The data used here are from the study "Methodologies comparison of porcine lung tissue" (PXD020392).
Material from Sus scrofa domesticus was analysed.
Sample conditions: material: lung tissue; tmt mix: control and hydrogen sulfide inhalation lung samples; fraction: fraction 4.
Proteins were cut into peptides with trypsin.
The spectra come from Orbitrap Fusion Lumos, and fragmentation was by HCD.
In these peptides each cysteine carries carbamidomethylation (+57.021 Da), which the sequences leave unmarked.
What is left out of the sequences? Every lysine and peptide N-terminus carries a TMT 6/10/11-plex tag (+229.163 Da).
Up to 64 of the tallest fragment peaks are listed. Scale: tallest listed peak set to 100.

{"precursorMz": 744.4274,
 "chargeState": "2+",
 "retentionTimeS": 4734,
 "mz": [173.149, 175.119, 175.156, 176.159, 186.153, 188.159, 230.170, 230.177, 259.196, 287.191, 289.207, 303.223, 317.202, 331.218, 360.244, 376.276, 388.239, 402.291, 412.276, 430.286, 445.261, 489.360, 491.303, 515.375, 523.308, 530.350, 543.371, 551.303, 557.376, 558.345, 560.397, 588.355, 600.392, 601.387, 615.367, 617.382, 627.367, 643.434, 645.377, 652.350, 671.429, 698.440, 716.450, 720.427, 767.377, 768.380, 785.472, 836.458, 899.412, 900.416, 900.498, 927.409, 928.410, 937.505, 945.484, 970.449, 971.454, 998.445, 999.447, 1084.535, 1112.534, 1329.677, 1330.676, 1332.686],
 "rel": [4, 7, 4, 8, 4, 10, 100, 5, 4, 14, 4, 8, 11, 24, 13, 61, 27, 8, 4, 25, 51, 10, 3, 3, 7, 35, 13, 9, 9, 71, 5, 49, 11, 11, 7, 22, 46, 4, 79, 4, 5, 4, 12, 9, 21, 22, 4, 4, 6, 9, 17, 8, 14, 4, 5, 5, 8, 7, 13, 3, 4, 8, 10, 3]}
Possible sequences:
1) TVLGANDPDK (99%)
Modified residues: only the fixed ones
Molecular formula: C59[13C]8H112N14[15N]2O21
Monoisotopic mass: 1486.8397 Da
Matched intensity: 34%
Cleavages seen: 9 of 9
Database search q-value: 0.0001
Protein: Sterol-4-alpha-carboxylate 3-dehydrogenase, decarboxylating (NSDHL, A0A8D0PJG2)
Species: Sus scrofa
Fragment ions: 230.170 tag ion | 303.223 a1 | 331.218 b1 | 376.276 y1 | 402.291 a2 | 412.276 b2-H2O | 430.286 b2 | 491.303 y2 | 515.375 a3 | 543.371 b3 | 588.355 y3 | 600.392 b4 | 643.434 a5 | 671.429 b5 | 785.472 b6 | 900.498 b7 | 945.484 y7
Apparently also in the isolation window: GTYTDCAIK [z=2] - 388.239 b2 | 489.360 y2 | 551.303 b3 | 560.397 y3 | 652.350 b4 | 720.427 y4 | 767.377 b5 | 927.409 b6 | 998.445 b7